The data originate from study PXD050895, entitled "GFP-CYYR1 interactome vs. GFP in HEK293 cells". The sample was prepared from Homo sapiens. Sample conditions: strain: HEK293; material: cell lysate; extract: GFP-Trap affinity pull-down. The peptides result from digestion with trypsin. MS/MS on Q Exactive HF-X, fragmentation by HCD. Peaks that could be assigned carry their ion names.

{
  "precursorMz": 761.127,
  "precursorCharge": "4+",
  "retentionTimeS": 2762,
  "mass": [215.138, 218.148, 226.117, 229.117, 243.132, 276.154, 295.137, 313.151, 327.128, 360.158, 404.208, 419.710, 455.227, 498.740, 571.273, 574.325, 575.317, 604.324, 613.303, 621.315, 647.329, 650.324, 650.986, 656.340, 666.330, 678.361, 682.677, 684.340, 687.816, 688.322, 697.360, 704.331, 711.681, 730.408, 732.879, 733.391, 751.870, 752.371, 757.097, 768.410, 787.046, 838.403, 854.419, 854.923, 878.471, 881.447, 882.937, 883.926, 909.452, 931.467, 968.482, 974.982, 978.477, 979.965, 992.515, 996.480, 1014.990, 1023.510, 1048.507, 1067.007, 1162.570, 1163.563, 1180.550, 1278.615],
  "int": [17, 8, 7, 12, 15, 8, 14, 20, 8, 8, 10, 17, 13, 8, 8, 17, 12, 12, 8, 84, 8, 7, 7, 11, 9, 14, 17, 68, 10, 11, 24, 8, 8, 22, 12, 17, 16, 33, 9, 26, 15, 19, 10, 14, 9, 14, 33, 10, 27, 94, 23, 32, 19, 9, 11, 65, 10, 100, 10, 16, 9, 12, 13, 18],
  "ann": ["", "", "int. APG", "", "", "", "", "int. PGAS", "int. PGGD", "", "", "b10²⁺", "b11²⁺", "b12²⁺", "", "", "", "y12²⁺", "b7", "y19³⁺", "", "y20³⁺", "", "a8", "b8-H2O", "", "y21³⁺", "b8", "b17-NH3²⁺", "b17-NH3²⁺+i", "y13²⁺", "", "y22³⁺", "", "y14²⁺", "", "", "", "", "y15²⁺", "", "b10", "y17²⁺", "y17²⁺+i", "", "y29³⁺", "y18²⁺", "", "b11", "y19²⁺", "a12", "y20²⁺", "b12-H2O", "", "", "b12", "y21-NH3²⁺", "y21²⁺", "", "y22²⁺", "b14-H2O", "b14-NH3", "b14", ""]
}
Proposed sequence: EGGRAAAAPGASPSPGGDAAWSEAGPGPRPLAR
Chance of being right: 90%
Monoisotopic mass: 3040.4863 Da
Matched intensity: 72%
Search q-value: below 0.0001
Source protein: DNA mismatch repair protein Msh6 (MSH6, P52701)
Location: 30-62
Organism: Homo sapiens